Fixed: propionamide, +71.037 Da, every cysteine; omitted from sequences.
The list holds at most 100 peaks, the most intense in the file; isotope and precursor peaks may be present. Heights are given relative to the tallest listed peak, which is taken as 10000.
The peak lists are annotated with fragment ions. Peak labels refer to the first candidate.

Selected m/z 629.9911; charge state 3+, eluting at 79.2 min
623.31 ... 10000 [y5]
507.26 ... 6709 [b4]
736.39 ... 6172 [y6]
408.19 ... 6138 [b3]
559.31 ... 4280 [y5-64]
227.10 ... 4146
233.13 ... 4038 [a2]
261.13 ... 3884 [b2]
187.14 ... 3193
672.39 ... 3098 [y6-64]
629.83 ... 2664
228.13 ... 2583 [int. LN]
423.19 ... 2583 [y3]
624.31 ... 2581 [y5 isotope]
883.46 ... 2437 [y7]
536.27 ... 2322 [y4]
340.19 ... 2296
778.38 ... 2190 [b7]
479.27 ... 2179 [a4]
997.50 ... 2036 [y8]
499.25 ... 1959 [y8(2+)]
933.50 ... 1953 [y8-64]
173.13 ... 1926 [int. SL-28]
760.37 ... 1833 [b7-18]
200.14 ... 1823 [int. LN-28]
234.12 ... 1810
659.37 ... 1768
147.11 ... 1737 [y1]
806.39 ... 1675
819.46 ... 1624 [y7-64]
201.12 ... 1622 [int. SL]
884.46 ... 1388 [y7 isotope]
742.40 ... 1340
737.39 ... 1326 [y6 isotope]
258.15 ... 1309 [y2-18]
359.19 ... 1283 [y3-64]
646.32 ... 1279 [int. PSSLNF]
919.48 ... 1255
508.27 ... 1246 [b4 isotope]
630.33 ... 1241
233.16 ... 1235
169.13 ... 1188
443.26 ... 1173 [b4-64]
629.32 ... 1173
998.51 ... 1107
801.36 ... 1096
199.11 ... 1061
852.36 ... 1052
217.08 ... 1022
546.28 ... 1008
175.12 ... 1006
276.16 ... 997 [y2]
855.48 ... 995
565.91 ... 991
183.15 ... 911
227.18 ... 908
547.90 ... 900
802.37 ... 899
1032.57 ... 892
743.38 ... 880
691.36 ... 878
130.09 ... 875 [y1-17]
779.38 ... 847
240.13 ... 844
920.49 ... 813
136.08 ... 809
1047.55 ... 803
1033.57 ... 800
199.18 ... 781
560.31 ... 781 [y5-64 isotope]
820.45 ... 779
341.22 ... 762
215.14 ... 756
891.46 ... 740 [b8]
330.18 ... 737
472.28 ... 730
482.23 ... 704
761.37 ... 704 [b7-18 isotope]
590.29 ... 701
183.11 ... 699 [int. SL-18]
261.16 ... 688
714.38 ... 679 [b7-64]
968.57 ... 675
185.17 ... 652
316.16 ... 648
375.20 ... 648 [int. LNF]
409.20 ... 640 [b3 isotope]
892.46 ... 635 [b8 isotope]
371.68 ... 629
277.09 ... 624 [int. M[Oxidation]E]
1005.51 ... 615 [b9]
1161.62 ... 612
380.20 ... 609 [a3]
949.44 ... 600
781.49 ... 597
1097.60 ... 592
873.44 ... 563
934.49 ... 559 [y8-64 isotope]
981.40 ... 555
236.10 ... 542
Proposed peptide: M[Oxidation]IFVPSSLNFLSLM[Oxidation]EK (99%)
PTMs: oxidation on M1 and oxidation on M14; Mass error: -0.4 ppm; Intensity explained: 62%; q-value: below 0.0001; Order not fixed by the main ion series: M1-I2, P5-S7

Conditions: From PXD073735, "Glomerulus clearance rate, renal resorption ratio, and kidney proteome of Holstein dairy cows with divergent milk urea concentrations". Taxon: Bos taurus. Sample conditions: strain: German Holstein; material: kidney cortex and medulla; medium: total mixed ration, 15% crude protein. Peptides were generated by digestion with trypsin. Measured on Q Exactive HF.